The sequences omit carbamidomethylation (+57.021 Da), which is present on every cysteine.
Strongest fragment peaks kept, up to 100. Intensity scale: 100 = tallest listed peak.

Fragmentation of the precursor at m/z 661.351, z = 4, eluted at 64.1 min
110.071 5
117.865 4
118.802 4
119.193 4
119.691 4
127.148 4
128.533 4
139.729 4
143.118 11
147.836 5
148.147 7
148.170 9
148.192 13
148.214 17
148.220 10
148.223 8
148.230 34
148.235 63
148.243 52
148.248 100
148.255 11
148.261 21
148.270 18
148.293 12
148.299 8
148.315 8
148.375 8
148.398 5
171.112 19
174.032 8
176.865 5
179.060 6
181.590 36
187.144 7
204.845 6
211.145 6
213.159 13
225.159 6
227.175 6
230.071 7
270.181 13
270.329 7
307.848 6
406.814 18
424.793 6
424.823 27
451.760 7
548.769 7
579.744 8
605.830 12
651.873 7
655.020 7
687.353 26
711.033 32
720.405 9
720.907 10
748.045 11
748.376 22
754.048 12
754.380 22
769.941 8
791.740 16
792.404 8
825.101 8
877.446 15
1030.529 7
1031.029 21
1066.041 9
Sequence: VAVLEAGADDYVTKPFHLEEVIAR, probability 90%
Modified residues: none
Theoretical neutral mass: 2641.3752 Da
Explained intensity: 22%
Cleavages seen: 8 of 23
Measured neutral mass: 2641.375 Da
Order not shown by the fragments: V1-A2, G7-Y11, T13-K14, P15-R24
Labelled peaks: 711.033 -> y19^3, 687.353 -> y18^3, 754.380 -> y20^3+i, 171.112 -> b2, 791.740 -> y21^3, 270.181 -> b3, 754.048 -> y20^3, 605.830 -> y10^2, 143.118 -> a2, 720.907 -> y12^2+i, 720.405 -> y12^2, 1066.041 -> y19^2, 769.941 -> y13^2, 1030.529 -> y18^2, 110.071 -> H immonium

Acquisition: The peptides come from proteins digested with trypsin. The spectra were recorded on Orbitrap Eclipse.